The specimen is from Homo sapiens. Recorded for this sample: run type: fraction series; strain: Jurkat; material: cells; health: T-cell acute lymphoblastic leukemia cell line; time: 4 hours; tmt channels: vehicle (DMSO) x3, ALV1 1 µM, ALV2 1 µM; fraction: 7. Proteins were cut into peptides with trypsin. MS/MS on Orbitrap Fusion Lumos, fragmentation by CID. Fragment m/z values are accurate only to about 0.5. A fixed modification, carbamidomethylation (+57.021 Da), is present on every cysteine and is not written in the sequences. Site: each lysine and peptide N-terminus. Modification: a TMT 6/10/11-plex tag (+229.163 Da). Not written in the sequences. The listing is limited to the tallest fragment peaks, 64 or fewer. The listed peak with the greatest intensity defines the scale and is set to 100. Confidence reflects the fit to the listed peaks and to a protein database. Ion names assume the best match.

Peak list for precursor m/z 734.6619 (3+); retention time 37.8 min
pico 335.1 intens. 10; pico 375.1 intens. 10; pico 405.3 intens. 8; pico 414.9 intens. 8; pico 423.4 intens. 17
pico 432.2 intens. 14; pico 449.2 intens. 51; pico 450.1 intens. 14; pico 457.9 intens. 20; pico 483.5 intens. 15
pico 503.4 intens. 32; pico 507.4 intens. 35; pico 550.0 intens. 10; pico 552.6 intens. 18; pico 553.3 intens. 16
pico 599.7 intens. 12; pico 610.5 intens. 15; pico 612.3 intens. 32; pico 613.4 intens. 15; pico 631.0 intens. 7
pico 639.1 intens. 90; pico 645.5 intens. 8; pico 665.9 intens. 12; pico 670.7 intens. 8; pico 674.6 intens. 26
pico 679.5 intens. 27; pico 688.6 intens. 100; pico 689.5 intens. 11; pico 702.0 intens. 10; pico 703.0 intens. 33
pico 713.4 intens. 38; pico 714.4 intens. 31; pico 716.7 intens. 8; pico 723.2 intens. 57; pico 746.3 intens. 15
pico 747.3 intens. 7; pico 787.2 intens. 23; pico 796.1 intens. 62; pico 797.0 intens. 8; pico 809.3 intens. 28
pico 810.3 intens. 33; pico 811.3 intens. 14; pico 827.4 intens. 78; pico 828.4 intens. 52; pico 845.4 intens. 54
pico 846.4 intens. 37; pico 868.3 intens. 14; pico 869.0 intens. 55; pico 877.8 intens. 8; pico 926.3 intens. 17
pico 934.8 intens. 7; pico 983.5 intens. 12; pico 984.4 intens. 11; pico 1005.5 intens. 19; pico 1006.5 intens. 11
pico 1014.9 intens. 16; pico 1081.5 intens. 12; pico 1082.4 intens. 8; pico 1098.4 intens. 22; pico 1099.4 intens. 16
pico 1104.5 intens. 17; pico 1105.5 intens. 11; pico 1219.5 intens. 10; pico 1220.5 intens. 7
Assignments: y2 = 335.1, y3 = 449.2, y4 = 612.3, y5 = 713.4, y6 = 827.4, y8 = 983.5, y9 = 1098.4, y9^2 = 550.0, b5 = 746.3, b6 = 845.4, b7^2 = 503.4, b8 = 1104.5, b8^2 = 552.6, b9 = 1219.5, b9^2 = 610.5, b10^2 = 639.1, b11^2 = 688.6, b13^2 = 796.1, b14^2 = 877.8, b15^2 = 934.8, y3-17 = 432.2, y6-18 = 809.3, y6-17 = 810.3, y9-17 = 1081.5, y11^2 or b11-18^2 = 679.5, b7 or b16-18^2 = 1005.5, y3 13C = 450.1, y4 13C = 613.4, b5 13C = 747.3, y6-17 13C = 811.3, y6 13C = 828.4, b6 13C = 846.4, y9-17 13C = 1082.4, y9 13C = 1099.4, b8 13C = 1105.5, b9 13C = 1220.5
Candidate sequences:
1) CQNGGVCVDGVNTYNCR (prob. 99%)
PTMs: only the fixed ones; Calculated mass: 2200.9615 Da; Precursor error: +1.1 ppm; Matched intensity: 66%; Bonds covered: 11 of 16; Source protein: Neurogenic locus notch homolog protein 2 (NOTCH2, Q04721); Protein positions: 269-285; Organism: Homo sapiens; Order taken from the database: C1-G5, C16-R17